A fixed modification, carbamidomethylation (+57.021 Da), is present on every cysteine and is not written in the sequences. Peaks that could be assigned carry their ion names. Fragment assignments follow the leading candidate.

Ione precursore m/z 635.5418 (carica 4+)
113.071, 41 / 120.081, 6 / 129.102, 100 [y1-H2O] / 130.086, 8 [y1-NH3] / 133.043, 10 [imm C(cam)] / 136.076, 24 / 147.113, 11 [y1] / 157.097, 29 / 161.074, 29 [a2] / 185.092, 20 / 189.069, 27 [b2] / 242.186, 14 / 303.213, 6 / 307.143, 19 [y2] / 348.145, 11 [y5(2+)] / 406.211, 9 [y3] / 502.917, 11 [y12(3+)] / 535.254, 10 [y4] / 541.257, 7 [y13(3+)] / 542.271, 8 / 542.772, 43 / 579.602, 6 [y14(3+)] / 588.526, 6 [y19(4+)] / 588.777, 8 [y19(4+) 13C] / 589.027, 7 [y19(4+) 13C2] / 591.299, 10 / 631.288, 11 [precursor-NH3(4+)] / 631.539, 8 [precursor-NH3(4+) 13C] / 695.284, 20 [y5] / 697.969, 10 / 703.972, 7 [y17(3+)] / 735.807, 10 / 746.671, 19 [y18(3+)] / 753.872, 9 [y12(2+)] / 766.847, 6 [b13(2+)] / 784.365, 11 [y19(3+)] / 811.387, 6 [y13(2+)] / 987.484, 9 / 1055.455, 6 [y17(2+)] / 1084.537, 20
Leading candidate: GMLKEEDDDTERLPSKCEVCK
Certainty: 99%
Also possible: none
Bonds covered: 12 of 20; Species: Homo sapiens; Residues whose order the peaks leave open: G1-M2, E5-D7, T10-L13, P14-K16

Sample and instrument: The sample comes from Homo sapiens. Sample details: method: strong cation exchange fractionation; extract: strong cation exchange peptide fraction; fraction: SCX fraction 5. Precursor fragmentation: HCD.